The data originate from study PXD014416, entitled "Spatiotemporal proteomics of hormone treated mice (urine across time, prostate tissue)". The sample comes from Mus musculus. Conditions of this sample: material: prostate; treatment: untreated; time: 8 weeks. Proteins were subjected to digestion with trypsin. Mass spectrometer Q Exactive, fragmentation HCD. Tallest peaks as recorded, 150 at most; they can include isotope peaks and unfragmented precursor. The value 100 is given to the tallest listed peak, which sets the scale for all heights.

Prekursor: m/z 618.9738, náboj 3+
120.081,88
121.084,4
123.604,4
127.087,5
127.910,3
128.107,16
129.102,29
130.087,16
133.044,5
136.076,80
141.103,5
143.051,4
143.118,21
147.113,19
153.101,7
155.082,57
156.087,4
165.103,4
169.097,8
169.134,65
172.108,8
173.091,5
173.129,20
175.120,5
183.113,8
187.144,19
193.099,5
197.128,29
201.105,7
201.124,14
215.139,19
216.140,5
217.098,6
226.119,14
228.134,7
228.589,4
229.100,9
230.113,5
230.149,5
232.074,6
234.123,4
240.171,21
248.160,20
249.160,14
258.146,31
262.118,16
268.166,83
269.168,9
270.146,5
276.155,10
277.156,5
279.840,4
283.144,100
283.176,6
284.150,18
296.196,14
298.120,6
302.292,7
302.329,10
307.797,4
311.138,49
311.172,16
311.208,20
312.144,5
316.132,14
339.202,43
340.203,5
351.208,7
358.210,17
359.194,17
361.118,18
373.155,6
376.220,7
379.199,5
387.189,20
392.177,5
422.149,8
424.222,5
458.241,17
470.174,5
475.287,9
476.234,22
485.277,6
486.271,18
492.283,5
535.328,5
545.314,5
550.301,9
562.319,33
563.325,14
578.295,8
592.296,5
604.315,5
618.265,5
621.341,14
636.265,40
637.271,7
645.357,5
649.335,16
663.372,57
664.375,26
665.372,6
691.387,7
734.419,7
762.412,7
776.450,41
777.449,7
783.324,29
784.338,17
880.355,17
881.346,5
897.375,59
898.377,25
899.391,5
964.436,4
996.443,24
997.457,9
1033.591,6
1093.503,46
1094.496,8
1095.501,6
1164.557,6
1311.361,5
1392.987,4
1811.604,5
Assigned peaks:
a2	283.14
imm F	120.08
internal-LPG	268.17
imm Y	136.08
y7	897.38
b2	311.14
y9	1093.50
internal-PGLA	339.20
y5	636.27
y2-H2O	258.15
y1-H2O	129.10
y6	783.32
y7 isotope	898.38
y8	996.44
y4	476.23
y3-H2O	387.19
y1	147.11
a2 isotope	284.15
internal-C[Carbamidomethyl]AE	361.12
y7-NH3	880.36
internal-PVNF	458.24
internal-PVN	311.17
y1-NH3	130.09
y2	276.16
internal-LPG isotope	269.17
a5	550.30
internal-NFC[Carbamidomethyl]	422.15
b5	578.30
b7	762.41
a7	734.42
b6	691.39
y5 isotope	637.27
internal-PGLA isotope	340.20
b3	424.22
b2 isotope	312.14
y6++	392.18
internal-PVNFC[Carbamidomethyl]	618.27
imm C(cam)	133.04
imm F isotope	121.08
Possible identities:
#1 FYLPGLAPVNFC[Carbamidomethyl]AEEK (0.99)
PTMs: carbamidomethylation on C12; Molecular formula: C87H127N19O24S; Precursor mass error: -1.4 ppm; Matched intensity: 50%; Source protein: Transmembrane 9 superfamily member 2 (Tm9sf2, P58021); Protein positions: 36-51; Organism: Mus musculus; Measured neutral mass: 1853.900 Da; Termini: one end was not made by the enzyme